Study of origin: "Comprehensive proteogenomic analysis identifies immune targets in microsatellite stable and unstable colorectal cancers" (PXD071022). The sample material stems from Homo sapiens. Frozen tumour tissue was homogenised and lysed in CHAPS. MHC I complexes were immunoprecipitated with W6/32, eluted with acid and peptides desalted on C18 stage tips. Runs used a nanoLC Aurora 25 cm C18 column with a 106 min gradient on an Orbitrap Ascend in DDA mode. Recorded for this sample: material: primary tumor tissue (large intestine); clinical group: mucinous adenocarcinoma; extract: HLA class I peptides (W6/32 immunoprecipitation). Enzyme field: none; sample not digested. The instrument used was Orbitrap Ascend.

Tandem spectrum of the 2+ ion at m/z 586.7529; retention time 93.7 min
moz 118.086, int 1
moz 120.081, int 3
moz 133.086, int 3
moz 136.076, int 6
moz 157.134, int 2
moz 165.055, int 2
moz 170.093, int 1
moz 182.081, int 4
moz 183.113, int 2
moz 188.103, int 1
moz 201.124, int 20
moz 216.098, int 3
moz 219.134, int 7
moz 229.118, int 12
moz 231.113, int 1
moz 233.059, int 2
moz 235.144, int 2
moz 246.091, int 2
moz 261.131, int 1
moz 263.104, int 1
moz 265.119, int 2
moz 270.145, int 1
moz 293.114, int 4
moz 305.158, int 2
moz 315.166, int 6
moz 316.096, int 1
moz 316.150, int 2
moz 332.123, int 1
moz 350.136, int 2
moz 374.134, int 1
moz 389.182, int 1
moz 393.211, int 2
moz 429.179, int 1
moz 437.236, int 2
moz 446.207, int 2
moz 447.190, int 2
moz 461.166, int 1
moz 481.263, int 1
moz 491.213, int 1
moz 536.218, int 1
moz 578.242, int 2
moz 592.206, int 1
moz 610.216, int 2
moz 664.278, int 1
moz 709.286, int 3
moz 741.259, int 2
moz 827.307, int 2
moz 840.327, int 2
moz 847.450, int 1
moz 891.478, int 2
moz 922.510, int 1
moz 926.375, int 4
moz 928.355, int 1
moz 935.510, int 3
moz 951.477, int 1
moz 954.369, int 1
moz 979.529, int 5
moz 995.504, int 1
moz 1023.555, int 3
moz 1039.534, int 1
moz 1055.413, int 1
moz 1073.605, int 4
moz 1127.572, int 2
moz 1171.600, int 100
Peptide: VEFDSMMNTV (99%)
Modifications: none; Monoisotopic mass: 1171.4889 Da; Mass error: +2.0 ppm; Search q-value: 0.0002; Organism: Homo sapiens; Residues whose order the peaks leave open: V1-E2, F3-D4
Explained peaks: y1 +V at 118.086; y2 +T at 219.134; b2 +VE at 229.118; b4 +FD at 491.213; b5 +S at 578.242; b6 +M at 709.286; b7 +M at 840.327; b8 +N at 954.369; b9 +T at 1055.413; y3-H2O at 315.166; y3-NH3 at 316.150; y4-H2O at 446.207; y4-NH3 at 447.190; y6-H2O at 664.278; y8-H2O at 926.375; a2 at 201.124; FDS-H2O internal at 332.123; FDS internal at 350.136; imm F at 120.081